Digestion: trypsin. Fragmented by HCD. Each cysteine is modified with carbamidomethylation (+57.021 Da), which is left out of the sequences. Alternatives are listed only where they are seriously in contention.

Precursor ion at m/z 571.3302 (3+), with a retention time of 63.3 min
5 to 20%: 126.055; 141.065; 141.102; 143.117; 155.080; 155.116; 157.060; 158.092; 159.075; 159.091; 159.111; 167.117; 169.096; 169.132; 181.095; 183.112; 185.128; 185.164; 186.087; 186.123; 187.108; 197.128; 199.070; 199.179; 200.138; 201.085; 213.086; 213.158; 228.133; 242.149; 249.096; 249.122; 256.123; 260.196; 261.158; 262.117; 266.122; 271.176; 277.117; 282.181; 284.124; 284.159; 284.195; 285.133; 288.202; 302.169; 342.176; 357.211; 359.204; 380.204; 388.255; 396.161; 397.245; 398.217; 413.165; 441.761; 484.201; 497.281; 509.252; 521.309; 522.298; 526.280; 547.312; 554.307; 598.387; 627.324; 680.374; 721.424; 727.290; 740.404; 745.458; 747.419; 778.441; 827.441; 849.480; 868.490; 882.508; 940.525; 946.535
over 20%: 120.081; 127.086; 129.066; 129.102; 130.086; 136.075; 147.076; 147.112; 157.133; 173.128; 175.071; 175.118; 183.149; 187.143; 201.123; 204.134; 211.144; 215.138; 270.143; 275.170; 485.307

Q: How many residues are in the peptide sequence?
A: 16 residues long.

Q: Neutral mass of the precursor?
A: The m/z less the proton mass (1.00728), all multiplied by 3, is 1710.969 Da.

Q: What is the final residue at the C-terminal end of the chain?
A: K = lysine.

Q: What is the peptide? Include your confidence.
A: SSLSLTLQHFLPLAGK (firm)

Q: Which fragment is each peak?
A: 120.08 imm(F), 129.10 y(1)-H2O, 147.08 a(2), 485.31 y(5), 204.13 y(2), 275.17 y(3), 147.11 y(1), 175.07 b(2), 130.09 y(1)-NH3, 270.14 b(3)-H2O, 284.16 internal SLT-H2O, 186.12 y(2)-H2O, 157.06 b(2)-H2O, 302.17 internal SLT, 598.39 y(6), 282.18 internal PLA, 242.15 internal LAG, 882.51 y(8), 745.46 y(7), 187.11 y(2)-NH3, 441.76 y(8) 2+, 497.28 y(9)-NH3 2+, 388.26 y(4), 398.22 internal HFL

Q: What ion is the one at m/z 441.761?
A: The peak at m/z 441.761 is the ion y(8) 2+, which here means the last 8 residues (HFLPLAGK), charge 2+.

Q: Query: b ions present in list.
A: b2.

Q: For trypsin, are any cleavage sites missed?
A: There are none.